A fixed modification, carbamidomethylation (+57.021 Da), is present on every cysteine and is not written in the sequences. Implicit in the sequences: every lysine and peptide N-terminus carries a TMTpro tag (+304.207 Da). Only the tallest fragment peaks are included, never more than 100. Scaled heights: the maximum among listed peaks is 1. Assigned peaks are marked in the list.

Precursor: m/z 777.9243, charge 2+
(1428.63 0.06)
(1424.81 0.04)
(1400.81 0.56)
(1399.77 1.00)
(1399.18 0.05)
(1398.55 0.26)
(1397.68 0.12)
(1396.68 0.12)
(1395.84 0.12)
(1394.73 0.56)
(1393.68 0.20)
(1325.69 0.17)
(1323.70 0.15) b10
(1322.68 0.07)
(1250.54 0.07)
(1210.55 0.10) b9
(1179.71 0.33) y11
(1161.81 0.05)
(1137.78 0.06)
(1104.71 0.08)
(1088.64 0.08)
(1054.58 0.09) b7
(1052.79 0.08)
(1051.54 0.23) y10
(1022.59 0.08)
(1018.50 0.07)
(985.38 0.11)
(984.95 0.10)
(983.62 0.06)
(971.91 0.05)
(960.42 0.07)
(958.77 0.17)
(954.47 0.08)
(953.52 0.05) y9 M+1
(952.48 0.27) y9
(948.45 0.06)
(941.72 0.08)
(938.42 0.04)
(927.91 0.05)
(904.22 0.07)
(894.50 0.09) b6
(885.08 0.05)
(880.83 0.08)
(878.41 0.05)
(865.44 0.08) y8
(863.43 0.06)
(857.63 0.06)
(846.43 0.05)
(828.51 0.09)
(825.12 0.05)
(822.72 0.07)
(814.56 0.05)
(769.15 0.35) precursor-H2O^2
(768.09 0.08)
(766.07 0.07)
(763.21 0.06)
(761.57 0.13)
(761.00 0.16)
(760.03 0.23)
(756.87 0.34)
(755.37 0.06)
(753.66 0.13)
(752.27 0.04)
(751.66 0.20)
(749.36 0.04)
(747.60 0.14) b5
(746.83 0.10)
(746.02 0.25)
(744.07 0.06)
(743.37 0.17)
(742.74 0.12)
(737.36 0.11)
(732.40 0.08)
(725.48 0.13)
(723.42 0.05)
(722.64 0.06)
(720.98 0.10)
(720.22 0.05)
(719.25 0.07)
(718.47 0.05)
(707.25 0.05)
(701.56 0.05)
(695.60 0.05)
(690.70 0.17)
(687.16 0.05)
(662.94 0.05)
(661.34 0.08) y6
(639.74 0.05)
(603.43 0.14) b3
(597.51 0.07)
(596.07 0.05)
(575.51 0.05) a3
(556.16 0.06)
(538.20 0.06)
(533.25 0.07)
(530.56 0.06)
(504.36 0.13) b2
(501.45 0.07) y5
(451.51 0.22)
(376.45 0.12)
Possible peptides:
1) AQVSGFCGVLGR	99%
Modified residues: only the fixed ones
Elemental formula: C61[13C]7H112N18[15N]2O19S
Theoretical neutral mass: 1553.8309 Da
Mass error: +2.0 ppm
Matched intensity: 20%
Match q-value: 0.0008
Protein: Retinal guanylyl cyclase 1 (Gucy2e, P52785)
Protein's organism: Mus musculus
Precursor neutral mass: 1553.834 Da
Order taken from the database: G8-V9, G11-R12

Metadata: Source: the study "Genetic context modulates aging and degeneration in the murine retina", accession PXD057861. Taxon: Mus musculus. Digestion of the proteins employed trypsin. Spectra were acquired by CID fragmentation; the instrument was Orbitrap Eclipse. Fragment m/z values are accurate only to about 0.5.